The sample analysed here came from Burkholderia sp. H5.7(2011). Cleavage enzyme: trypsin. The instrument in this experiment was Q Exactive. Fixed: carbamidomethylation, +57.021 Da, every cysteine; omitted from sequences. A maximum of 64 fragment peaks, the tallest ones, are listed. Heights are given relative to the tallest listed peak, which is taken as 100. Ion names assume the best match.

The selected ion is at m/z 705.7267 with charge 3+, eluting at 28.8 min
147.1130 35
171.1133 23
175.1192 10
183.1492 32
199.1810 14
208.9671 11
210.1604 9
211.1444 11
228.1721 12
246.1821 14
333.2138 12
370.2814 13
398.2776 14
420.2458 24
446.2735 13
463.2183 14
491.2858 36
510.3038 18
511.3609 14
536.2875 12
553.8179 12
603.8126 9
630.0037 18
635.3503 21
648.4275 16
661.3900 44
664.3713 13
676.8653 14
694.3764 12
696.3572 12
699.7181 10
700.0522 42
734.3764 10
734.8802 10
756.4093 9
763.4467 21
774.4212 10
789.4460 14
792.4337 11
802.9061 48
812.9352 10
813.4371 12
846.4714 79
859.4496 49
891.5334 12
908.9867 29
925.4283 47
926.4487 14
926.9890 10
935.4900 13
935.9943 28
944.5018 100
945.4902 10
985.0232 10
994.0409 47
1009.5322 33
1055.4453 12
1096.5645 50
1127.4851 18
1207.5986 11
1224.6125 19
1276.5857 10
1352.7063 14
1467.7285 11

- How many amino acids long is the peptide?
  A total of 20 residues.

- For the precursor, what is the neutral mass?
  First m/z − 1.00728, then × 3: 2114.158 Da.

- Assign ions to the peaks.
  y1 at 147.1130; y2 at 246.1821; y3 at 333.2138; y4 at 420.2458; y5 at 491.2858; y7 at 661.3900; y8 at 789.4460; y9 at 846.4714; y10 at 1009.5322; y11 at 1096.5645; y12 at 1224.6125; y13 at 1352.7063; y13++ at 676.8653; y14 at 1467.7285; y14++ at 734.3764; y15++ at 802.9061; y16++ at 859.4496; y17++ at 908.9867; y18++ at 944.5018; y18+++ at 630.0037; y19++ at 994.0409; b2 at 228.1721; b4 at 398.2776; b5 at 511.3609; b6 at 648.4275; b7 at 763.4467; b8 at 891.5334; b8++ at 446.2735; b9++ at 510.3038; b10++ at 553.8179; b11++ at 635.3503; b14++ at 756.4093; b15++ at 812.9352; b18++ at 935.4900; b19++ at 985.0232; y12-NH3 at 1207.5986; y12-H2O++ at 603.8126; y18-NH3++ at 935.9943; b2-H2O at 210.1604; b2-NH3 at 211.1444; b18-NH3++ at 926.9890; a4 at 370.2814; prec-H2O+++ at 699.7181; prec-NH3+++ at 700.0522; int. VA at 171.1133; y14++ isotope at 734.8802; b15++ isotope at 813.4371

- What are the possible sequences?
  KVAVLHDKQSYGQGIASSVK, probability 99%